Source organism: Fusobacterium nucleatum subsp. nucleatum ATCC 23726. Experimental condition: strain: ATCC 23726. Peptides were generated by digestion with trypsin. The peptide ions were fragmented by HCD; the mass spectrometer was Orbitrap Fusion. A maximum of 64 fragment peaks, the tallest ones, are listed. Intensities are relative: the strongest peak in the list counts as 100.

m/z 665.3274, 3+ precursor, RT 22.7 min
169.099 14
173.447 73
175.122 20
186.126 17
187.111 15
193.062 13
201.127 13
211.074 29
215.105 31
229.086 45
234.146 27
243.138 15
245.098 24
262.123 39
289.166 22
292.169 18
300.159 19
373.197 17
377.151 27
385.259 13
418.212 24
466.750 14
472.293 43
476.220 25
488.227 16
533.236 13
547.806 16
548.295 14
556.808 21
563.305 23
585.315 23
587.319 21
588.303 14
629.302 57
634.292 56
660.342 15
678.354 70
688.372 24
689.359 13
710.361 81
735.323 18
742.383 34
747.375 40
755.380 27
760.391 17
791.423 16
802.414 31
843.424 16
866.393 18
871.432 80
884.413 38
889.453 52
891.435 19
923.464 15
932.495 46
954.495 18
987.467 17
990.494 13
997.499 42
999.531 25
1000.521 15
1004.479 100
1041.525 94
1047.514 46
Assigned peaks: y(1) = 175.122 | a(2) = 187.111 | b(2) = 215.105 | y(2) = 289.166 | int PM(+15.99)K = 373.197 | int DFN = 377.151 | y(3) = 418.212 | y(8)^2+ = 466.750 | b(4) = 476.220 | int PM(+15.99)KD = 488.227 | y(4) = 533.236 | y(10)^2+ = 588.303 | y(5) = 634.292 | y(12)-CH4SO^2+ = 678.354 | y(12)^2+ = 710.361 | y(6) = 747.375 | b(7)-CH4SO = 755.380 | y(8) = 932.495 | prec^2+ = 997.499 | y(9) = 1047.514
Candidate: VDFNVPM(+15.99)KDGKITDENR, 0.99
Modifications: oxidation on M7
Molecular formula: C84H136N24O30S
Precursor mass error: +1.4 ppm
Matched intensity: 34%
Backbone bonds with an ion: 12 of 16
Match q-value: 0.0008
From protein: Phosphoglycerate kinase (pgk, Q8RFN7)
Organism: Fusobacterium nucleatum
Measured neutral mass: 1992.960 Da